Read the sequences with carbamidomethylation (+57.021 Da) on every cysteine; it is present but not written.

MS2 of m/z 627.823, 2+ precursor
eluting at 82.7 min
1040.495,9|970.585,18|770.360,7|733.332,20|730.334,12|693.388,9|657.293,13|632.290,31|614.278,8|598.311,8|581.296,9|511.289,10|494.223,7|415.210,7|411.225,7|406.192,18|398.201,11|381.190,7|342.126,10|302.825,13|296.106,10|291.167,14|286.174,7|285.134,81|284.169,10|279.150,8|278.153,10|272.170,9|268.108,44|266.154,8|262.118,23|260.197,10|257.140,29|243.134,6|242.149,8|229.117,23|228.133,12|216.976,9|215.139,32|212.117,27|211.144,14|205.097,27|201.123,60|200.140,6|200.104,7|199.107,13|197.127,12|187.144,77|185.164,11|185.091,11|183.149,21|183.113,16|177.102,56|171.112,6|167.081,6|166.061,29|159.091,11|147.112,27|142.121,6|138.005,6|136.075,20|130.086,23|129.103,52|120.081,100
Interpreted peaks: 129.103 = y_1-H2O; 130.086 = y_1-NH3; 136.075 = imm. Y; 147.112 = y_1; 187.144 = a_2; 197.127 = b_2-H2O; 215.139 = b_2; 278.153 = y_2; 286.174 = b_3; 494.223 = y_4; 657.293 = y_5; 770.360 = y_6; 1040.495 = y_9
Candidate: TLAAQLYSEMK
Probability: 0.99
Could also be: nothing close
Modifications: none
Elemental formula: C55H91N13O18S
Calculated mass: 1253.6326 Da
Matched intensity: 24%
Cleavages seen: 7 of 10
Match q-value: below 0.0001
Source protein: UvrABC system protein B (uvrB, B4ESU7)
Taxon: Proteus mirabilis
Measured neutral mass: 1253.631 Da
Another precursor seems to contribute: GFGFITPEDGSK, charge 2, m/z 627.80; its peaks: 205.097 = b_2; 262.118 = b_3; 291.167 = y_3; 406.192 = y_4; 632.290 = y_6; 733.332 = y_7

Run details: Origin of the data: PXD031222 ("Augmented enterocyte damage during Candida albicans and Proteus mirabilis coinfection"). Organisms in this study: Candida albicans and Proteus mirabilis HI4320. Experimental condition: strain: HI4320; medium: KBM cell culture medium; treatment: none (unconditioned medium); time: 5 h. Digestion enzyme: trypsin. Spectra from Q Exactive HF.